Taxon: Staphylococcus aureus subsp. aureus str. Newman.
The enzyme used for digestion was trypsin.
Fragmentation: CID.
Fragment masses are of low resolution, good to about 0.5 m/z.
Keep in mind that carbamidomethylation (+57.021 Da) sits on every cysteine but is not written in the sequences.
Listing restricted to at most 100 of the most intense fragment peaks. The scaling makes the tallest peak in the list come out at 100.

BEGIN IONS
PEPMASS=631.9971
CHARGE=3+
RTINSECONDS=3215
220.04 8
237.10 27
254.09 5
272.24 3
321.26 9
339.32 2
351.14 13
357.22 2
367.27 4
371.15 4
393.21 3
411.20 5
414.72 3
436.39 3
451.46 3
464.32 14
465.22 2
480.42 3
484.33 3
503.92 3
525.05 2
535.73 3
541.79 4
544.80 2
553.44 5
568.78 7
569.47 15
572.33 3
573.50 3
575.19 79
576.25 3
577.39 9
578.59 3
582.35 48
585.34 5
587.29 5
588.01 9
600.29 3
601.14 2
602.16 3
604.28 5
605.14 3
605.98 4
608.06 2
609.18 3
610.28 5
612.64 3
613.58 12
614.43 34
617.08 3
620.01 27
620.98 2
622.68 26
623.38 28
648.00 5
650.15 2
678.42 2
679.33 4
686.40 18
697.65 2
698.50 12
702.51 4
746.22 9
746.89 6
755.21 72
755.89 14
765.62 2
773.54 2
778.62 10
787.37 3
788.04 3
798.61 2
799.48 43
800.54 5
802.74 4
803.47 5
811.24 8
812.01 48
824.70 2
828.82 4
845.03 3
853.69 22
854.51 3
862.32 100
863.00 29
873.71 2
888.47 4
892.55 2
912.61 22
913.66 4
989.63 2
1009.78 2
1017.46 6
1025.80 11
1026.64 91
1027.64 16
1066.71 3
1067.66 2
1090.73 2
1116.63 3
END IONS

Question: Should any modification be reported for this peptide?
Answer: Yes. To be listed: a heavy SILAC label on K15 and a heavy SILAC label on R16.

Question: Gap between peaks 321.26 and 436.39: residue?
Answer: The distance between the peaks is 115.13, which fits the residue mass of aspartate (D), 115.03.

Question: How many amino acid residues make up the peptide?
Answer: The peptide has 16 residues.

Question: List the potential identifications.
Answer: GITINTSHIEYQTDK[+8.0142]R[+10.0083]
Estimated confidence: 0.99

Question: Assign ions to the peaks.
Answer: b3 at 272.24, y2 at 321.26, y3 at 436.39, b6-H2O at 582.35, b6 at 600.29, y11^2 at 698.50, y12^2 at 755.21, b14-H2O^2 at 778.62, y13^2 at 812.01, y14-H2O^2 at 853.69, y14^2 at 862.32

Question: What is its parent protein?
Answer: Elongation factor Tu (tuf, A6QEK0), residues 60 to 75.

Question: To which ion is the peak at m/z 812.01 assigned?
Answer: The signal at m/z 812.01 corresponds to y13^2, namely the last 13 residues (INTSHIEYQTDKR), charge 2+.

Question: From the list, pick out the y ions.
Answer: y2, y3, y11, y12, y13 and y14.

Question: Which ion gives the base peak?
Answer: m/z 862.32 is due to y14^2, that is, the last 14 residues (TINTSHIEYQTDKR), charge 2+.